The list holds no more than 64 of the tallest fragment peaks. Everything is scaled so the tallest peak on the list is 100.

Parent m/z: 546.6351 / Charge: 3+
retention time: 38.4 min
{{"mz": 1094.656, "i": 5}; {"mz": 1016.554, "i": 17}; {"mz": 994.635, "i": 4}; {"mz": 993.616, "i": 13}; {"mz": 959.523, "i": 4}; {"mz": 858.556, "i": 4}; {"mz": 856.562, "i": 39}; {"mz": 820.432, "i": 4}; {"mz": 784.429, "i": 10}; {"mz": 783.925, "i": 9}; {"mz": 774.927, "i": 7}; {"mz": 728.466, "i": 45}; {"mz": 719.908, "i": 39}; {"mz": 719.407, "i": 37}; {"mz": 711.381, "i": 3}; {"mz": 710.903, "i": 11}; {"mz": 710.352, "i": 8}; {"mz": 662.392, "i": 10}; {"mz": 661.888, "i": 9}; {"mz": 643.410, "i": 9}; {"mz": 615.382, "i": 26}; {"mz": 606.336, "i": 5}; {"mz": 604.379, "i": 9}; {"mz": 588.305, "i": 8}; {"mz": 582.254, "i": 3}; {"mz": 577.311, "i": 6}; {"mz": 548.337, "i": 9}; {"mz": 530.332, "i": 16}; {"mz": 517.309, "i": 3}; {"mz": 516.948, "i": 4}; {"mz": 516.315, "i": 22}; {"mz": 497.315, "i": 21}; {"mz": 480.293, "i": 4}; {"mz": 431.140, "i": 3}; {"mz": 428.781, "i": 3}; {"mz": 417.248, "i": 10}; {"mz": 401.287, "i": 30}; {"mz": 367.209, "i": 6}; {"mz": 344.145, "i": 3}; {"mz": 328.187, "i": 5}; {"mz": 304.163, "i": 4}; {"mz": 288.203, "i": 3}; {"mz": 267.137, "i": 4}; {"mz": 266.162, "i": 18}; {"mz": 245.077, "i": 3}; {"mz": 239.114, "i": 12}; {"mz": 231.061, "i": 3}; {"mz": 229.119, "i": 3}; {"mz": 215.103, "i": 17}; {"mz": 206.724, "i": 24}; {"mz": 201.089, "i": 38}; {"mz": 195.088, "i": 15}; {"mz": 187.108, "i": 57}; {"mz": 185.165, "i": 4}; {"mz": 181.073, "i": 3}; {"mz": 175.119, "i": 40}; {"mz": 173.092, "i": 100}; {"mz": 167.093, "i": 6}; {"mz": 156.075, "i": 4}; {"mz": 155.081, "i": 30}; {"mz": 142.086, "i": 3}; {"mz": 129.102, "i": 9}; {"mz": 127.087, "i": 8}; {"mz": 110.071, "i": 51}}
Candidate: AEDDLTHKLVDIIR
Certainty: almost certain
Alternative assignments: n/a
Modified residues: none; Formula: C71H120N20O24; Theoretical neutral mass: 1636.8784 Da; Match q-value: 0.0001; Residues whose order the peaks leave open: none
Fragment matches: 175.119 is y1, 288.203 is y2, 401.287 is y3, 516.315 is y4, 615.382 is y5, 728.466 is y6, 856.562 is y7, 428.781 is y7++, 993.616 is y8, 497.315 is y8++, 1094.656 is y9, 604.379 is y10++, 661.888 is y11++, 719.407 is y12++, 783.925 is y13++, 201.089 is b2, 431.140 is b4, 710.903 is y12-NH3++, 774.927 is y13-H2O++, 173.092 is a2, 187.108 is internal VD-CO, 215.103 is internal VD, 229.119 is internal DL, 231.061 is internal DD, 239.114 is internal TH, 245.077 is internal ED, 266.162 is internal HK, 328.187 is internal LVD, 344.145 is internal DDL, 367.209 is internal THK, 480.293 is internal LTHK, 110.071 is Imm-H, 662.392 is y11++ iso1, 719.908 is y12++ iso1, 784.429 is y13++ iso1

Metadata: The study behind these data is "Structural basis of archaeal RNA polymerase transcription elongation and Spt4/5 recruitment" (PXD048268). The specimen is from Pyrococcus furiosus. Digestion of the proteins employed trypsin. MS/MS acquired on Q Exactive HF.